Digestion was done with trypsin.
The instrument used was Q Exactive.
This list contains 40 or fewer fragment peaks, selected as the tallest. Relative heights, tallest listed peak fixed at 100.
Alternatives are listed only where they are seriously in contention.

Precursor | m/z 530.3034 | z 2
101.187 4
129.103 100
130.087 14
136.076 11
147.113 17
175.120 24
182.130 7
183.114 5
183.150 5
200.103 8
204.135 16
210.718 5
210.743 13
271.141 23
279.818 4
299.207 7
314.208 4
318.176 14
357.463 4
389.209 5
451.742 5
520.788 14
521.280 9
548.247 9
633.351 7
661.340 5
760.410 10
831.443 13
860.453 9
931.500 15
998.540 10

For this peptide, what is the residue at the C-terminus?
The residue is lysine (K).

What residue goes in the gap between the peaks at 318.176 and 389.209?
A gap of 71.033 fits alanine (A), residue mass 71.037.

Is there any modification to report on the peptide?
Negative.

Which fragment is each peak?
  147.113 y(1) +K
  204.135 y(2) +G
  318.176 y(3) +N
  389.209 y(4) +A
  633.351 y(6) +ML
  860.453 y(8) +VQ
  931.500 y(9) +A
  299.207 b(3) +KAV
  129.103 y(1)-H2O
  130.087 y(1)-NH3
  182.130 b(2)-H2O
  183.114 b(2)-NH3
  271.141 b(5)-NH3^2

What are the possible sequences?
KAVQMLANGK (0.99)